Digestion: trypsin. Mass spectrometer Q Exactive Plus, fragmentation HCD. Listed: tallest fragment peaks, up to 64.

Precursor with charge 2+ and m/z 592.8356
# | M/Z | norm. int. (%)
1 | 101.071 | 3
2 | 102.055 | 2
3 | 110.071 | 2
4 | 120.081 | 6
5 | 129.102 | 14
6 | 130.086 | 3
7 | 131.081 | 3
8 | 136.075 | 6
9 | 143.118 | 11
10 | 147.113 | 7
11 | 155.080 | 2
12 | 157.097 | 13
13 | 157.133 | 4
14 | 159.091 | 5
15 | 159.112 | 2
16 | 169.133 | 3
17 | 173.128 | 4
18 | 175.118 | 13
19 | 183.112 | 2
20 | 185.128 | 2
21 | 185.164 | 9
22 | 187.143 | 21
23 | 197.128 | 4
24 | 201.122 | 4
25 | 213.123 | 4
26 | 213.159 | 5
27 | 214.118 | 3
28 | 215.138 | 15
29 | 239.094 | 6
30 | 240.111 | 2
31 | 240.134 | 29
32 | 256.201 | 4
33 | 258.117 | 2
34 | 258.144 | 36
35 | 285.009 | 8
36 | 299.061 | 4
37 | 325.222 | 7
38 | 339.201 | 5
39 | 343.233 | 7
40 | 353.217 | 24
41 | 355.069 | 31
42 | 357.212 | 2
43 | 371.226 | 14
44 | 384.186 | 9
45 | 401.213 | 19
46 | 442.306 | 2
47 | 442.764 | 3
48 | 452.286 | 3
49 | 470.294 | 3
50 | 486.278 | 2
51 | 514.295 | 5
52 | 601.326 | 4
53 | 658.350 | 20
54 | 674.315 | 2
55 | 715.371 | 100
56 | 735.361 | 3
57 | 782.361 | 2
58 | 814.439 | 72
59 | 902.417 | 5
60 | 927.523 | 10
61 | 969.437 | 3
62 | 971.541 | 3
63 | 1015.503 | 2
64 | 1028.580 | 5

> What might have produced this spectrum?
GVTIVGGSIPER - firm, 99%

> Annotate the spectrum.
imm(E) 102.055
a2 129.102
b2 157.097
int(VT-CO) 173.128
y1 175.118
int(VT-H2O) 183.112
int(IV-CO) 185.164
int(TI-CO) 187.143
int(TI-H2O) 197.128
int(VT) 201.122
int(IV) 213.159
int(VGG) 214.118
int(TI) 215.138
b3-H2O 240.134
b3 258.144
a4 343.233
b4-H2O 353.217
b4 371.226
y3-NH3 384.186
y3 401.213
b5-H2O 452.286
b5 470.294
y4 514.295
y5 601.326
y6 658.350
y7 715.371
y8 814.439
y9 927.523